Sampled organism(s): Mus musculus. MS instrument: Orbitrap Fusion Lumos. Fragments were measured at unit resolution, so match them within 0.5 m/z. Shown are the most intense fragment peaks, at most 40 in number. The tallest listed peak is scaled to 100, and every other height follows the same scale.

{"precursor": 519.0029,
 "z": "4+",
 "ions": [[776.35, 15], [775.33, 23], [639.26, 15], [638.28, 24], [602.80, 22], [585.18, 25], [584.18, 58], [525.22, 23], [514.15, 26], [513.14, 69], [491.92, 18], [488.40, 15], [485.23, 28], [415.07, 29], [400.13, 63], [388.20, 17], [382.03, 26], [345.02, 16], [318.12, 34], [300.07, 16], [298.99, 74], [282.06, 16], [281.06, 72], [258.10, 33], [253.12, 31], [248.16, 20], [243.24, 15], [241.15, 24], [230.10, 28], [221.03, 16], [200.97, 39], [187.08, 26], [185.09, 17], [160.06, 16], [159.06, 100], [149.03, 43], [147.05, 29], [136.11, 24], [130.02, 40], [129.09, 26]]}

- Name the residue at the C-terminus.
  K (lysine).

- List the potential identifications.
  {"HDM[Oxidation]LAWVNDSLHLNYTK": "99%"}

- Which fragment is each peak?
  129.09 → y1-H2O
130.02 → y1-NH3
136.11 → imm Y
147.05 → y1
159.06 → imm W
200.97 → b3²⁺
230.10 → y2-H2O
248.16 → y2
253.12 → b2
382.03 → b3-H2O
388.20 → y6²⁺
400.13 → b3
488.40 → y8²⁺
513.14 → b4
514.15 → b4 13C
525.22 → y4
584.18 → b5
585.18 → b5 13C
602.80 → y10²⁺
638.28 → y5
775.33 → y6

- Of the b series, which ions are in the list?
  b2, b3, b4 and b5.

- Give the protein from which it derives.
  Microtubule-associated protein RP/EB family member 3 (Mapre3, Q6PER3), residues 18 to 34.